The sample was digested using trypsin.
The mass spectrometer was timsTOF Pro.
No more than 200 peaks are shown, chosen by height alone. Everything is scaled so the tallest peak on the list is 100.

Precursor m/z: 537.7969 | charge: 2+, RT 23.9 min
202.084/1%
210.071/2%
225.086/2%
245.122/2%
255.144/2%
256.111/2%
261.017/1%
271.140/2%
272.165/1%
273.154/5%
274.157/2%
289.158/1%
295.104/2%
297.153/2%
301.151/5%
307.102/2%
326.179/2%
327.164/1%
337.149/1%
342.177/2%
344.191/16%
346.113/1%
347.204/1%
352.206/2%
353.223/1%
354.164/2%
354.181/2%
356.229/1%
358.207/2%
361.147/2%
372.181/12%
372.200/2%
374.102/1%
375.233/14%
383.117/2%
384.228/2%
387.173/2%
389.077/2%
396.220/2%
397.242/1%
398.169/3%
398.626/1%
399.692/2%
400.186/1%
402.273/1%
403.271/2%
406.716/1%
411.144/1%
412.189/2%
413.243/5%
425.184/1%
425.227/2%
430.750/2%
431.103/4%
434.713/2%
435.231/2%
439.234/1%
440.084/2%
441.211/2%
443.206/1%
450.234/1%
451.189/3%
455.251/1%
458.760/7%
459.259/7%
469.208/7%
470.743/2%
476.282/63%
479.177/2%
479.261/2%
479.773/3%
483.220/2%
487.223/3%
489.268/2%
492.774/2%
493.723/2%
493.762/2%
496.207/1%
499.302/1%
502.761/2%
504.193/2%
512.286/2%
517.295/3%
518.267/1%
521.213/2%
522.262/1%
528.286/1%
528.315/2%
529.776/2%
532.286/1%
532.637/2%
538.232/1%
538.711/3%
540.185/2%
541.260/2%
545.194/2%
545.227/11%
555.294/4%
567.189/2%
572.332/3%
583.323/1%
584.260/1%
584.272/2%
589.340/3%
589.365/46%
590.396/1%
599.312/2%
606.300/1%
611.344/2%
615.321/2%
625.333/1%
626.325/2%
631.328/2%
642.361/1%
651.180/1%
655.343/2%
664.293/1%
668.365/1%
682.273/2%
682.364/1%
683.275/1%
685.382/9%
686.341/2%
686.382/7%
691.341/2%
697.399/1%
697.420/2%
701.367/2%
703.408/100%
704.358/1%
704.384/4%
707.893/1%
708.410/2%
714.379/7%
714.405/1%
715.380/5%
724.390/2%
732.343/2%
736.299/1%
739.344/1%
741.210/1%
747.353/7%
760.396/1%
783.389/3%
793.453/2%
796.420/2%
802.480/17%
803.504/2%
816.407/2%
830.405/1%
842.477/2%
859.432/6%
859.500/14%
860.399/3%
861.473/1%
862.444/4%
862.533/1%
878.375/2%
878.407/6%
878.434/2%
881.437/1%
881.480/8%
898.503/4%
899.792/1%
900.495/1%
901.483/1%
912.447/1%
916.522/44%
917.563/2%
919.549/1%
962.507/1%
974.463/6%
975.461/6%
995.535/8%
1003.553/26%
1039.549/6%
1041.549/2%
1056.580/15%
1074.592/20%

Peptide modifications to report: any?
The answer is no.

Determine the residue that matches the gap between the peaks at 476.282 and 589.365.
The distance between the peaks is 113.083, which fits the residue mass of leucine or isoleucine (L/I), 113.084.

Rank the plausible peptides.
1) ASGGVNLTTVR (99%)

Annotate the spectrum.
{"202.08": "int SGG", "271.14": "int GVN", "301.15": "int SGGV", "344.19": "a5", "352.21": "y6 2+", "354.18": "b5-H2O", "358.21": "y3-NH3", "372.18": "b5", "375.23": "y3", "458.76": "y9 2+", "459.26": "y9 2+ M+1", "469.21": "b6-NH3", "476.28": "y4", "493.76": "y10-NH3 2+", "572.33": "y5-NH3", "589.37": "y5", "599.31": "b7", "703.41": "y6", "783.39": "b9-H2O", "802.48": "y7", "842.48": "y8-NH3", "859.50": "y8", "898.50": "y9-H2O", "916.52": "y9", "1003.55": "y10", "1074.59": "prec"}